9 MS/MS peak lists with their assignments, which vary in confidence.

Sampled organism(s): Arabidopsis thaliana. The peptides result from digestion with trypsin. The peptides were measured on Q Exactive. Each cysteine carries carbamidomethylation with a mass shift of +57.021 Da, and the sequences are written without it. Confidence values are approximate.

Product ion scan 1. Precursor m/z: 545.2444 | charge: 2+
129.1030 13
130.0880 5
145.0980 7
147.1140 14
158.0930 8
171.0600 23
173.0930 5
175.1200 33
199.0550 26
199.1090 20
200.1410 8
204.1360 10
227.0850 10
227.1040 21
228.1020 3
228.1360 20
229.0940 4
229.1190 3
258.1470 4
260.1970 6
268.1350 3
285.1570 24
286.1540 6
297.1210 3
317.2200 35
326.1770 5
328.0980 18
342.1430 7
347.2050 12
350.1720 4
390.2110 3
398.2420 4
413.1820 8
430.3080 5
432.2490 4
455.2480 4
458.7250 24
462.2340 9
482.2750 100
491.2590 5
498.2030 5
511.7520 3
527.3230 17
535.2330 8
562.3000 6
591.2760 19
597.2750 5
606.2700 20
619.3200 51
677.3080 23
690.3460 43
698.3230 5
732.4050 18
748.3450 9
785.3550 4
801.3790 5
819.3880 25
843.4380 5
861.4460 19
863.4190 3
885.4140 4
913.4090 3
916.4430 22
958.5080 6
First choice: [+42.0106]-ANNAAACAER
Certainty: 0.90
Elemental formula: C41H68N16O17S
Order taken from the database: A1-N2, C7-E9
Peak identities:
ion	m/z
y1-NH3	158.0930
y1	175.1200
b2	228.1020
y2-H2O	286.1540
b3	342.1430
b4	413.1820
y4	535.2330
y5	606.2700
y6	677.3080
y7	748.3450

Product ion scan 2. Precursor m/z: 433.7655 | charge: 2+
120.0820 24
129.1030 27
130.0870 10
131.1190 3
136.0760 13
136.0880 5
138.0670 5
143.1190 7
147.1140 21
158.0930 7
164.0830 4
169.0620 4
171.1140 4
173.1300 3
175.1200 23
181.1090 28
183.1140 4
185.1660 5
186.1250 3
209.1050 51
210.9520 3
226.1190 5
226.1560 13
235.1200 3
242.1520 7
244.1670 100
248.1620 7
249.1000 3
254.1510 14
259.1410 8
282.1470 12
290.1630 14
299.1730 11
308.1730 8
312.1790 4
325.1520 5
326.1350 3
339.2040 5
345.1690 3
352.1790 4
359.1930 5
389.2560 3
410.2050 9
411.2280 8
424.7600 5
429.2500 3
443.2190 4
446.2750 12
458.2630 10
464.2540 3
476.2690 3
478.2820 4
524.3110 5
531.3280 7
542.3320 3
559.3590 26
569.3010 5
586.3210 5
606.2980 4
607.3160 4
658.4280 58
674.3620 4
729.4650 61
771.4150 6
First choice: HAVLGLTR
Certainty: 0.99
Elemental formula: C38H67N13O10
Order taken from the database: L6-T7
Peak identities:
ion	m/z
AV-CO internal	143.1190
y1-NH3	158.0930
AV internal	171.1140
y1	175.1200
a2	181.1090
b2	209.1050
y2-NH3	259.1410
b3-H2O	290.1630
b3	308.1730
y3	389.2560
prec-H2O 2+	424.7600
y4-NH3	429.2500
y4	446.2750
b5	478.2820
y5-NH3	542.3320
y5	559.3590
y6	658.4280
y7	729.4650

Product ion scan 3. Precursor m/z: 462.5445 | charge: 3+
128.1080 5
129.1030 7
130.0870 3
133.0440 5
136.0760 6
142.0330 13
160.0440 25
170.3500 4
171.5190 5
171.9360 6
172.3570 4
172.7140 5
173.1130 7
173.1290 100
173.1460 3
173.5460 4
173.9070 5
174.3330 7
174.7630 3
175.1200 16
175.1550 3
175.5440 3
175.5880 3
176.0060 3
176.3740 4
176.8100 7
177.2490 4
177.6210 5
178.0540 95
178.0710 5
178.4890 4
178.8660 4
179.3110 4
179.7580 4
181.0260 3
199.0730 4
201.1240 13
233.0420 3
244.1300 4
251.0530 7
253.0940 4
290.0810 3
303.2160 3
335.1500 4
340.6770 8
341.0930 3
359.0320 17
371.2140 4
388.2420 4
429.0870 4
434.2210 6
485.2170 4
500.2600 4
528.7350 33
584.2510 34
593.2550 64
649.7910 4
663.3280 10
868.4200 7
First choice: SLESCEYEGRR
Certainty: 0.99
Elemental formula: C55H88N18O22S
Order taken from the database: C5-E6, Y7-E8, G9-R10
Peak identities:
ion	m/z
Imm-C(cam)	133.0440
Imm-Y	136.0760
a2	173.1290
y1	175.1200
b2	201.1240
CE internal	290.0810
y5 2+	340.6770
y3-NH3	371.2140
y3	388.2420
y7 2+	485.2170
y4-NH3	500.2600
y8 2+	528.7350
y9-H2O 2+	584.2510
y9 2+	593.2550
y10 2+	649.7910
y5-NH3	663.3280

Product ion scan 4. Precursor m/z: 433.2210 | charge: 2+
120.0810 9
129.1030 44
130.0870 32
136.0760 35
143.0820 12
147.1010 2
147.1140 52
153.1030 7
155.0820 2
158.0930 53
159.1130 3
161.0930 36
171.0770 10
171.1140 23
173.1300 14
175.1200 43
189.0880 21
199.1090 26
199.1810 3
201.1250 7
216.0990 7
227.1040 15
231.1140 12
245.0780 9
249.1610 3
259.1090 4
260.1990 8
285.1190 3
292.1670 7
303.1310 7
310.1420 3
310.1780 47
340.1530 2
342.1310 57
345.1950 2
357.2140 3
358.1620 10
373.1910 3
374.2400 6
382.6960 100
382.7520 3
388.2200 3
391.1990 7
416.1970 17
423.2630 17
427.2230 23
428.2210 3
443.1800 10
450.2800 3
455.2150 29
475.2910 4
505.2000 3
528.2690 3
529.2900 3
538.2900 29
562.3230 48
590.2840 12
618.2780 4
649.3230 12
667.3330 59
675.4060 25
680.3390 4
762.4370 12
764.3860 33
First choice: TPEDIYK
Certainty: 0.99
Elemental formula: C39H60N8O14
Order taken from the database: none
Peak identities:
ion	m/z
y1-H2O	129.1030
y1-NH3	130.0870
Imm-Y	136.0760
y1	147.1140
a2	171.1140
b2	199.1090
PE internal	227.1040
ED internal	245.0780
y2-H2O	292.1670
b3-H2O	310.1420
y2	310.1780
EDI-H2O internal	340.1530
PED internal	342.1310
EDI internal	358.1620
y6 2+	382.6960
y3	423.2630
b4	443.1800
PEDI internal	455.2150
y4	538.2900
PEDIY internal	618.2780
y5-H2O	649.3230
y5	667.3330
y6	764.3860

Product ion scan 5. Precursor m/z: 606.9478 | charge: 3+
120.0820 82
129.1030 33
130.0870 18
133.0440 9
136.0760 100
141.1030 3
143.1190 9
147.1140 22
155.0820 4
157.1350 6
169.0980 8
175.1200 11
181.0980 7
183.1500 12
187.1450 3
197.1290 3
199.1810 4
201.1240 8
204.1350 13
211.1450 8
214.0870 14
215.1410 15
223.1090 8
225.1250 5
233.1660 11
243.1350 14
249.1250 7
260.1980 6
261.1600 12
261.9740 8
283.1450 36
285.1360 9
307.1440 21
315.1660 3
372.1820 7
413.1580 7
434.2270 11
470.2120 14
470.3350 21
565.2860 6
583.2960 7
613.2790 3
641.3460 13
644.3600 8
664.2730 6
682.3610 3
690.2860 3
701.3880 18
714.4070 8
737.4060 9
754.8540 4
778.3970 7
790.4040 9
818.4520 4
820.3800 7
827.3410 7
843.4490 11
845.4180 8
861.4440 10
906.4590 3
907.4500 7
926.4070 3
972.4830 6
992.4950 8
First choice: YFSYEHFYVIYCK
Certainty: 0.99
Elemental formula: C90H115N17O22S
Order taken from the database: Y1-F2, S3-E5
Peak identities:
ion	m/z
Imm-F	120.0820
y1-H2O	129.1030
y1-NH3	130.0870
Imm-C(cam)	133.0440
Imm-Y	136.0760
y1	147.1140
a2	283.1450
HF internal	285.1360
y2	307.1440
y3	470.2120
y8 2+	565.2860
y4	583.2960
y5	682.3610
b5	690.2860
y11 2+	754.8540
b6	827.3410
y6	845.4180
y7	992.4950

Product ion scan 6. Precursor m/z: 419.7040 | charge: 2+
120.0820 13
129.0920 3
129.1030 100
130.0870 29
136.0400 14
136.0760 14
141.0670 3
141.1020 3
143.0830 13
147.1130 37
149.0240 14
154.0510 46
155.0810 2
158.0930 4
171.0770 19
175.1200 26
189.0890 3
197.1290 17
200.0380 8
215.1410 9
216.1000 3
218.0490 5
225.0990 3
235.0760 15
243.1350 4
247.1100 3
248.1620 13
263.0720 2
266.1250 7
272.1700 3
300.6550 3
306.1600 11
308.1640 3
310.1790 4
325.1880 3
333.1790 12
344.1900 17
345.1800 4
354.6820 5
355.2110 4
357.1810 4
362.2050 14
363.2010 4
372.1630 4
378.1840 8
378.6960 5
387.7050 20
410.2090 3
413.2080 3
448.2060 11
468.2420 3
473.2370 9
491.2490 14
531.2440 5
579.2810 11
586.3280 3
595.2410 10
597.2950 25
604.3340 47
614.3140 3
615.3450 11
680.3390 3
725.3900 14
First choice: SM[+15.9949]LENTK
Certainty: 0.99
Elemental formula: C33H59N9O14S
Order taken from the database: S1-M2
Peak identities:
ion	m/z
y1-H2O	129.1030
y1-NH3	130.0870
y1	147.1130
b2-CH4SO	171.0770
b2	235.0760
y2	248.1620
y3-NH3	345.1800
LEN internal	357.1810
y3	362.2050
prec-CH4SO 2+	387.7050
b4-CH4SO	413.2080
y4-H2O	473.2370
y4	491.2490
y5-H2O	586.3280
y5	604.3340

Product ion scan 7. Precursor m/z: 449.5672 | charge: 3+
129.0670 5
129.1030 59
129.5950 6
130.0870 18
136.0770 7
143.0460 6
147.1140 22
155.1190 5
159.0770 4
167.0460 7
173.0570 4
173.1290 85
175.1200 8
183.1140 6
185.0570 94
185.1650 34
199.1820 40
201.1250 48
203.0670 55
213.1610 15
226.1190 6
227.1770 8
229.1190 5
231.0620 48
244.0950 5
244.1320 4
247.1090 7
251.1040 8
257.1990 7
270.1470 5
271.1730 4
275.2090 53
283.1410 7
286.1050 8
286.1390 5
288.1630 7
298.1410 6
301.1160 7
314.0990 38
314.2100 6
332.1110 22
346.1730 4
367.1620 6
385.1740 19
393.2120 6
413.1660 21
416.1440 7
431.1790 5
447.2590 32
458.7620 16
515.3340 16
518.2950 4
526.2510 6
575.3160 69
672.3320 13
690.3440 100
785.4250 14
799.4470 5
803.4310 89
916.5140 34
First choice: DDTVILDGAGDKK
Certainty: 0.99
Elemental formula: C56H95N15O23
Order taken from the database: G10-D11
Peak identities:
ion	m/z
GA internal	129.0670
y1-H2O	129.1030
y2-NH3 2+	129.5950
y1-NH3	130.0870
y1	147.1140
DG internal	173.0570
TV-CO internal	173.1290
TV-H2O internal	183.1140
VI-CO internal	185.1650
IL-CO internal	199.1820
TV internal	201.1250
a2	203.0670
VI internal	213.1610
IL internal	227.1770
LD internal	229.1190
b2	231.0620
DGA internal	244.0950
DK internal	244.1320
y2-H2O	257.1990
y2	275.2090
LDG internal	286.1390
y6 2+	288.1630
DGAG internal	301.1160
b3-H2O	314.0990
TVI internal	314.2100
b3	332.1110
y8-H2O 2+	393.2120
b4-H2O	413.1660
b4	431.1790
y4	447.2590
y9 2+	458.7620
y5	518.2950
b5-H2O	526.2510
y6	575.3160
y7-H2O	672.3320
y7	690.3440
y8-H2O	785.4250
y8	803.4310
y9	916.5140

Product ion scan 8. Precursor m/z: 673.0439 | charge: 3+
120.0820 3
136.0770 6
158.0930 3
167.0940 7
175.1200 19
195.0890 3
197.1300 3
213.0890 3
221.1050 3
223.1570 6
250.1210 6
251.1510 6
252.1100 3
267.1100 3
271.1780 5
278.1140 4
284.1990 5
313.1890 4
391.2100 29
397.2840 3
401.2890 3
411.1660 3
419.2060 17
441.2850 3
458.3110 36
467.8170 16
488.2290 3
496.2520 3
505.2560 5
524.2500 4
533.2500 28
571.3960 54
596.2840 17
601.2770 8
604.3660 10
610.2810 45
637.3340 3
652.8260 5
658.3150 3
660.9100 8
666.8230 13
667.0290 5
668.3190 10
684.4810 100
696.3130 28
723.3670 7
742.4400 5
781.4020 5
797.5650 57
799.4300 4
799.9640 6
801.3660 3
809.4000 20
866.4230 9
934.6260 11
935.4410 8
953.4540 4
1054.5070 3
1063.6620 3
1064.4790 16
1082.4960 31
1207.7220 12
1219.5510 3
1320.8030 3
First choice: DRRMKPSLM[+15.9949]DSLLGLLR
Certainty: 0.65
Other contenders: DRRM[+15.9949]KPSLMDSLLGLLR (0.25)
The fragments leave the site open.
Peak identities, taking the likeliest candidate:
ion	m/z
y1-NH3	158.0930
y1	175.1200
y2-NH3	271.1780
LLG internal	284.1990
KPS internal	313.1890
LLGL internal	397.2840
y3	401.2890
y4-NH3	441.2850
y4	458.3110
y5	571.3960
b11-H2O 2+	658.3150
y6	684.4810

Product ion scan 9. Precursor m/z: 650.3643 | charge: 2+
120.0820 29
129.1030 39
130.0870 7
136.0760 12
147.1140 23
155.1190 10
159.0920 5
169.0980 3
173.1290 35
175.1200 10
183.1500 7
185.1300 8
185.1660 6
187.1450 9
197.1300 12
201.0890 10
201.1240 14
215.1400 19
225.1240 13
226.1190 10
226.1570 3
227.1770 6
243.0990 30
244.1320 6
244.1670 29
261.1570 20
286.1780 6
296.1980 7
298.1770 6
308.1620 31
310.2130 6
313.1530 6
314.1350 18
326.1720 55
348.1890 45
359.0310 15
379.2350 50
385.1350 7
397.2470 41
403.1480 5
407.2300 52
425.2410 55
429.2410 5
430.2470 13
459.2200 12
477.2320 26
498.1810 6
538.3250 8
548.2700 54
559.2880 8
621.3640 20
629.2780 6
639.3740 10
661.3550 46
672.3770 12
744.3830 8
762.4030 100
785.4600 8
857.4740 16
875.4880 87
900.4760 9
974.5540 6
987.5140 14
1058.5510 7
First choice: [-17.0265]-QLTVLTLAESNK
Certainty: 0.99
Elemental formula: C57H98N14O20
Order taken from the database: Q1-L2
Peak identities:
ion	m/z
y1-H2O	129.1030
y1-NH3	130.0870
y1	147.1140
TV-CO internal	173.1290
LA internal	185.1300
LT-CO internal	187.1450
a2	197.1300
AE internal	201.0890
TV internal	201.1240
LT internal	215.1400
b2	225.1240
y2-NH3	244.1320
y2	261.1570
TLA internal	286.1780
a3	298.1770
b3-H2O	308.1620
b3	326.1720
y3	348.1890
a4	397.2470
b4-H2O	407.2300
b4	425.2410
y8-H2O 2+	429.2410
y4-H2O	459.2200
y4	477.2320
b5	538.3250
y5	548.2700
b6-H2O	621.3640
b6	639.3740
y6	661.3550
y7	762.4030
y8-H2O	857.4740
y8	875.4880
y9	974.5540